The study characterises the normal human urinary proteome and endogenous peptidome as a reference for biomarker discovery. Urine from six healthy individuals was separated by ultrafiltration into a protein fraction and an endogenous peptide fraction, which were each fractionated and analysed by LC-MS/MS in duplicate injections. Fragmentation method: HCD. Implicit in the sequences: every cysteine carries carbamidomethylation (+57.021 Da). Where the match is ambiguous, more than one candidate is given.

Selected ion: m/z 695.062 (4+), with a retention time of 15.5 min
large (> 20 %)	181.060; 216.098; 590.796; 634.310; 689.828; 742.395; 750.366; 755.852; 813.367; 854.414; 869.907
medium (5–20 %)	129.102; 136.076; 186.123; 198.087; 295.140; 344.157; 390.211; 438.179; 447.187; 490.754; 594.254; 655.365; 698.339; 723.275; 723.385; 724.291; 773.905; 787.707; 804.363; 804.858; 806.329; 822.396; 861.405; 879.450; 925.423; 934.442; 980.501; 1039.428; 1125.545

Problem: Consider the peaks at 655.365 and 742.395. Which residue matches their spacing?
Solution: The gap is 87.030, which matches serine (S), residue mass 87.032.

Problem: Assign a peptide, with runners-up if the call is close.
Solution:
#1 [+43.0058]-GKDSYETSQLDDQSAETHSHKQSR, probability 0.99

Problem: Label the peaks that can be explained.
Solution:
| m/z | ion |
|---|---|
| 813.367 | y14(2+) |
| 634.310 | y11(2+) |
| 755.852 | y13(2+) |
| 869.907 | y15(2+) |
| 216.098 | b4(2+) |
| 689.828 | y12-NH3(2+) |
| 590.796 | y10(2+) |
| 742.395 | y6 |
| 804.858 | y14-NH3(2+) |
| 698.339 | y12(2+) |
| 447.187 | b8-H2O(2+) |
| 594.254 | b5 |
| 655.365 | y5 |
| 804.363 | y14-H2O(2+) |
| 390.211 | y3 |
| 806.329 | b7-H2O |
| 980.501 | y8 |
| 136.076 | imm(Y) |
| 490.754 | y8(2+) |
| 925.423 | y16-NH3(2+) |
| 1039.428 | b9 |
| 879.450 | y7 |
| 344.157 | b3 |